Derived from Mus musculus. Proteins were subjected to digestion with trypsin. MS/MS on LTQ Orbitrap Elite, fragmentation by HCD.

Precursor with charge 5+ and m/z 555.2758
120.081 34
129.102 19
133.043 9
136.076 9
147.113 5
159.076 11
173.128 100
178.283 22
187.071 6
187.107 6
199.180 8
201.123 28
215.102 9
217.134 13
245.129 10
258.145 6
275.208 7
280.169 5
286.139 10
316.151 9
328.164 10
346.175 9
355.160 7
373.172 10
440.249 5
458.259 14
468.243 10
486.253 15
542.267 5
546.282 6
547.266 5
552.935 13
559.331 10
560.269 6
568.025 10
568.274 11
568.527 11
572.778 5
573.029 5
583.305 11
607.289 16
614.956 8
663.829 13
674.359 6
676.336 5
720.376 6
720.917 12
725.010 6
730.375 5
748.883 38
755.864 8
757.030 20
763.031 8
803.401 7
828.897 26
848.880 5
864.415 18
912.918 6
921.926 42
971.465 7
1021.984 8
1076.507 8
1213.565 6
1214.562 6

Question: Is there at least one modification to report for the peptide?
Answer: Yes. Present: carbamidomethylation on C12 and carbamidomethylation on C17.

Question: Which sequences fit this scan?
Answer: SLDGIPFTVDAC(cam)GLIHC(cam)IEDFHKK - 0.99

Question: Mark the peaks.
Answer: y(1) at 147.113; y(2) at 275.208; y(4) at 559.331; y(4) 2+ at 280.169; y(5) at 674.359; y(6) at 803.401; y(8) at 1076.507; y(9) at 1213.565; y(9) 2+ at 607.289; y(10) 2+ at 663.829; y(11) 2+ at 720.376; y(12) 2+ at 748.883; y(13) 2+ at 828.897; y(13) 3+ at 552.935; y(14) 2+ at 864.415; y(15) 2+ at 921.926; y(15) 3+ at 614.956; y(16) 2+ at 971.465; y(17) 2+ at 1021.984; y(19) 3+ at 763.031; b(2) at 201.123; b(3) at 316.151; b(4) at 373.172; b(5) at 486.253; b(6) at 583.305; b(7) at 730.375; y(1)-H2O at 129.102; y(15)-H2O 2+ at 912.918; b(4)-H2O at 355.160; b(5)-H2O at 468.243; a(2) at 173.128; a(5) at 458.259; int DA-CO at 159.076; int DA at 187.071; int VD-CO at 187.107; int VD at 215.102; int PF-CO at 217.134; int PF at 245.129; int LDG at 286.139; int PFT-H2O at 328.164; int PFT at 346.175; int PFTVD at 560.269; Imm-F at 120.081; Imm-C(cam) at 133.043; y(9) 13C at 1214.562

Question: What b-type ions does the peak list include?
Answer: b2, b3, b4, b5, b6 and b7.

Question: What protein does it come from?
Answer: Lipoma-preferred partner homolog (Lpp, Q8BFW7), residues 509 to 532.

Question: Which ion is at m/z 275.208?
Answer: The peak at m/z 275.208 belongs to y(2), i.e. the last 2 residues (KK), charge 1+.